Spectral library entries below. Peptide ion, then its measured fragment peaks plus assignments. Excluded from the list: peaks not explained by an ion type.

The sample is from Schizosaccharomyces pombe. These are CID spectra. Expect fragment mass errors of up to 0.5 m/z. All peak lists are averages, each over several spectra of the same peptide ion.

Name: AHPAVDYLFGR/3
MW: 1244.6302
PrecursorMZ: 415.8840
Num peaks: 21
190.10 4 y3 2+
232.20 11 y2
246.70 7 y4 2+
296.20 3 b6 2+
328.20 8 y5 2+
377.70 20 b7 2+
379.20 89 y3
380.20 6 y3 isotope
385.70 3 y6 2+
425.20 22 b8-H2O 2+
434.30 100 b8 2+
476.30 3 b5
492.30 17 y4
498.90 4 b9-H2O 2+
507.80 21 b9 2+
519.30 2 y9 2+
591.30 9 b6
655.40 3 y5
754.30 20 b7
755.40 3 b7 isotope
867.40 4 b8
How sure: almost certain, 99%